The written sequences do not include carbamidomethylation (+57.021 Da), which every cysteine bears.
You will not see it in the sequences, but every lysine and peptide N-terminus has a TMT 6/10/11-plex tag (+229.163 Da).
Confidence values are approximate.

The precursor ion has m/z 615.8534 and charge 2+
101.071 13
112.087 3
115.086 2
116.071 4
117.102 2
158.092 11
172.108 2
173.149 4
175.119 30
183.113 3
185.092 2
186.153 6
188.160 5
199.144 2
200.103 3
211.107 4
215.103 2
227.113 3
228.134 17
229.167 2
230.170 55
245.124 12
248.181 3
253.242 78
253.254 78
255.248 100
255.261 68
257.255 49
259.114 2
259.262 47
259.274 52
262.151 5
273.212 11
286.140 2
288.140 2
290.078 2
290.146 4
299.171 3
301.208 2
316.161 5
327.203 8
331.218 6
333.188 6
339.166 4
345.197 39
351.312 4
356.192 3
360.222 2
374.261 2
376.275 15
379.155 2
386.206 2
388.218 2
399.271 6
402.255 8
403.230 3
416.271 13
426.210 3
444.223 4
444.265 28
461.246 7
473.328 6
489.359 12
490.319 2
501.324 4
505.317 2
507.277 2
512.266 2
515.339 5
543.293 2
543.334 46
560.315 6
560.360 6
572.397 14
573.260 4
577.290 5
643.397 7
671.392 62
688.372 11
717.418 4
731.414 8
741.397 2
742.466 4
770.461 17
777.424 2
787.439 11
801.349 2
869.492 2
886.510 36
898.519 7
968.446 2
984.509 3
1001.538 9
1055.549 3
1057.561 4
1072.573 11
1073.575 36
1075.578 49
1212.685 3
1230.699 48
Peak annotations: imm. Q (101.071), imm. R-NH3 (112.087), y1-NH3 (158.092), y1 (175.119), cleaved tag (230.170), y2-NH3 (245.124), y2 (262.151), VQA internal (299.171), y3-NH3 (316.161), VVQ internal (327.203), y3 (333.188), b1 (345.197), QVQ internal (356.192), VQAS internal (386.206), a2 (416.271), y4-NH3 (444.223), b2 (444.265), y4 (461.246), a3 (515.339), y5-NH3 (543.293), b3 (543.334), y5 (560.315), a4 (643.397), b4 (671.392), y6 (688.372), a5 (742.466), b5 (770.461), y7 (787.439), y8-NH3 (869.492), y8 (886.510), b6 (898.519), prec (1230.699)
Top hit: DVVQVQASR (high)
Elemental formula: C49[13C]4H92N15[15N]O17 | Precursor mass error: -0.7 ppm | Explained intensity: 39% | Bonds covered: 8 of 8 | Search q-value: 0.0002 | Protein match: Protocadherin Fat 4 (MGAL_10B040811, A0A8B6CNR6) | Residues: 1766-1774 | Species: Mytilus galloprovincialis | Neutral mass: 1229.692 Da

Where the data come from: The sample analysed here came from Mytilus galloprovincialis. Experimental condition: material: oocytes; multiplexed conditions: seawater control, DMSO 1.5 M, ethylene glycol 1.5 M, each cryoprotectant with flash freezing or monitored slow freezing; fraction: 3. Digestion: trypsin. The instrument in this experiment was LTQ Orbitrap Elite.